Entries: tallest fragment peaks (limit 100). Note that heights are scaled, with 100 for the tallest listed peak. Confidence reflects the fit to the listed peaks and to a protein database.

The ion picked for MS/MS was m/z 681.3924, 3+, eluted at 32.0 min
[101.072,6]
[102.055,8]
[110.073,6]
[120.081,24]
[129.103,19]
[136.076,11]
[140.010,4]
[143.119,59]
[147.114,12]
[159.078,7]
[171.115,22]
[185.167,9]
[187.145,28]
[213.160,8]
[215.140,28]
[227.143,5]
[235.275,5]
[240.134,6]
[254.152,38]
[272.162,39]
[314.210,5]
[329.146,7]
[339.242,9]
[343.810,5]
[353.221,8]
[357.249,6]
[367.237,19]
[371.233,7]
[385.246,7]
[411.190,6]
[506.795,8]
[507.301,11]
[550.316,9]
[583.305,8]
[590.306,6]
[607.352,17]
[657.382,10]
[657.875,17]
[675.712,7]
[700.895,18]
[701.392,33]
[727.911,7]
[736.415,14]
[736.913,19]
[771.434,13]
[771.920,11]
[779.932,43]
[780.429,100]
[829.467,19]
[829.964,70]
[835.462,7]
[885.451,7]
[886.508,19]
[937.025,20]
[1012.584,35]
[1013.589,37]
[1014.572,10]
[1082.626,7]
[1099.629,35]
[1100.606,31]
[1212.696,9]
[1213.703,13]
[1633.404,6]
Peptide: GITLVSASTLSPELREQLK
Probability: 0.99
Precursor error: +6.6 ppm; Share of listed intensity explained: 48%; Backbone bonds with an ion: 11 of 18; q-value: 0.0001; Protein match: Large ribosomal subunit protein uL18 (rplR, A0A1M6G9C2); Location: 50-68; Neutral mass: 2041.155 Da
Interpreted peaks: 147.114 (y1); 1012.584 (y8); 506.795 (y8²⁺); 1099.629 (y9); 550.316 (y9²⁺); 1212.696 (y10); 657.382 (y11²⁺); 700.895 (y12²⁺); 736.415 (y13²⁺); 779.932 (y14²⁺); 829.467 (y15²⁺); 171.115 (b2); 272.162 (b3); 385.246 (b4); 129.103 (y1-H2O); 371.233 (y3-NH3); 727.911 (y13-NH3²⁺); 254.152 (b3-H2O); 367.237 (b4-H2O); 143.119 (a2); 675.712 (p-NH3³⁺); 314.210 (internal TLV); 101.072 (Imm-Q); 102.055 (Imm-E); 736.913 (y13²⁺ isotope); 1013.589 (y8 isotope); 1213.703 (y10 isotope)

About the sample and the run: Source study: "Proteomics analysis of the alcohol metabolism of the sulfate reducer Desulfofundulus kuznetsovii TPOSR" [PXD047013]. The material is from Desulfofundulus sp. TPOSR. Recorded for this sample: strain: TPOSR (DSM 110707); genome: GCF_011393055.1; material: cells; treatment: lactate (20 mM) as electron donor; time: mid-exponential phase. Peptides were generated by digestion with trypsin. The instrument was Orbitrap Exploris 480, and the fragmentation method was HCD.